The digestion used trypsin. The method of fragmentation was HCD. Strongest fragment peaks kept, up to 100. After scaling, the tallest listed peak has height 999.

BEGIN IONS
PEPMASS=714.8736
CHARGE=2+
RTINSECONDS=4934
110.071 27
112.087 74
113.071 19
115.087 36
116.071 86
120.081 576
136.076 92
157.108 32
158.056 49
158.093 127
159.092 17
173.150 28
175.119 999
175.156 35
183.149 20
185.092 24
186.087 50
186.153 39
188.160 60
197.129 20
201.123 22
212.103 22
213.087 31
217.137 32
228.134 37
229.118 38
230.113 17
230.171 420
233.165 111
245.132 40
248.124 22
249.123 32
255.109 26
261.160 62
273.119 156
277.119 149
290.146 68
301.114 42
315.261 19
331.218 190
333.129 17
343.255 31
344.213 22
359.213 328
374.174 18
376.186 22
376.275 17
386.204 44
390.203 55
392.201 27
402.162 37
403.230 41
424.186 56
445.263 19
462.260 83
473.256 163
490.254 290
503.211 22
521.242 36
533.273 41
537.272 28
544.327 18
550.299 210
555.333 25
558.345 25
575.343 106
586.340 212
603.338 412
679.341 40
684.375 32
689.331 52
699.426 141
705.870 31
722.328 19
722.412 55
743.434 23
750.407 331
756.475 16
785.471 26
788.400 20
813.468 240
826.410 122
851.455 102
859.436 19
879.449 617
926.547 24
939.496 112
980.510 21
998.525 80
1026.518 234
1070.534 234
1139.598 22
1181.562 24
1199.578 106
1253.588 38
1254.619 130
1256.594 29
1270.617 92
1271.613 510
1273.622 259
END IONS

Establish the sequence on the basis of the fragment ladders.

A precursor at m/z 714.8736 with charge 2+ means a neutral mass of 1427.733 Da.

From the C-terminus, the y series, with water plus one proton (19.018) as its origin:
y1 175.119: +156.101 = R
y2 290.146: +115.027 = D
y3 403.230: +113.084 = L/I
y4 550.299: +147.069 = F
y5 679.341: +129.042 = E
y6 826.410: +147.069 = F
y7 939.496: +113.086 = L/I
y8 1070.534: +131.038 = M
From the last y ion to the whole peptide (MH+): 358.21 = E with the terminal +229.16

b ions, from the N-terminus, starting at a proton (1.007):
b1 359.213: +358.206 = E with the terminal +229.16
b2 490.254: +131.041 = M
b3 603.338: +113.084 = L/I
b4 750.407: +147.069 = F
b5 879.449: +129.042 = E
b6 1026.518: +147.069 = F
b7 1139.598: +113.080 = L/I
b8 1254.619: +115.021 = D
Final b -> MH+ less water: 156.11 = R

The matched sequence, (tmt)-EMLFEFIDR, has a theoretical mass of 1427.732 Da. The masses do not tell L from I, so that choice is not read from the ladders.

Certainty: 0.99
Fragment annotation: 112.087: R-NH3 immonium, 120.081: F immonium, 157.108: y1-H2O, 158.093: y1-NH3, 175.119: y1, 201.123: internal ID-CO, 217.137: internal ML-CO, 229.118: internal ID, 230.171: intact tag, 233.165: internal LF-CO, 245.132: internal ML, 249.123: internal FE-CO, 261.160: internal LF, 273.119: y2-NH3, 277.119: internal FE, 290.146: y2, 331.218: a1, 359.213: b1, 376.186: internal FID, 386.204: y3-NH3, 390.203: internal LFE, 392.201: internal MLF, 403.230: y3, 424.186: internal FEF, 462.260: a2, 490.254: b2, 521.242: internal MLFE, 533.273: y4-NH3, 537.272: internal LFEF, 550.299: y4, 575.343: a3, 603.338: b3, 679.341: y5, 705.870: precursor-H2O²⁺, 722.412: a4, 750.407: b4, 826.410: y6, 851.455: a5, 879.449: b5, 939.496: y7, 998.525: a6, 1026.518: b6, 1070.534: y8, 1139.598: b7, 1254.619: b8